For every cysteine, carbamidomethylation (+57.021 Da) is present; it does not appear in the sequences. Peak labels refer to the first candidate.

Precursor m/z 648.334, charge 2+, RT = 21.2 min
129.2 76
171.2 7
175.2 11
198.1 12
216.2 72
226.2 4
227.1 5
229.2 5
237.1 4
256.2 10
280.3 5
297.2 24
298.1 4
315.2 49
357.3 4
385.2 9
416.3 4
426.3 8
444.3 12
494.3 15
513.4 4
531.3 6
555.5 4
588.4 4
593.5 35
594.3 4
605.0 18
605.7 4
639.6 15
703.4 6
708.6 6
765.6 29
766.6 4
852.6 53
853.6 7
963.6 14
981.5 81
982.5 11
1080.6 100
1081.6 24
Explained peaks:
mz,ion
175.2,y1
494.3,y4
593.5,y5
708.6,y6
765.6,y7
852.6,y8
981.5,y9
1080.6,y10
605.0,y11++
216.2,b2
315.2,b3
444.3,b4
531.3,b5
588.4,b6
703.4,b7
256.2,y2-H2O
963.6,y9-H2O
198.1,b2-H2O
297.2,b3-H2O
426.3,b4-H2O
513.4,b5-H2O
416.3,a4
639.6,precursor-H2O++
594.3,y5 13C
766.6,y7 13C
853.6,y8 13C
982.5,y9 13C
1081.6,y10 13C
Best match: SKVESGDVGYVR
Match confidence: 99%
Close rivals: none close
Chemical formula: C55H90N16O20
Theoretical neutral mass: 1294.6517 Da
Explained intensity: 83%
Cleavages seen: 9 of 11
From protein: Peptidase S41 (BK022_26465, A0A1S1NZK6)
Location: 194-205
Taxon: Methylorubrum extorquens
Precursor neutral mass: 1294.653 Da
Stretches of unproven order: G9-V11

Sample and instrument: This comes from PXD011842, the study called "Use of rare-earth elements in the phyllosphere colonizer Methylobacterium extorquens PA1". Sample species: Methylorubrum extorquens PA1. Conditions of this sample: strain: PA1; material: bacterial cells. Digestion of the proteins employed trypsin. Spectra were acquired by HCD fragmentation; the instrument was Orbitrap Fusion. Fragment masses are of low resolution, good to about 0.5 m/z.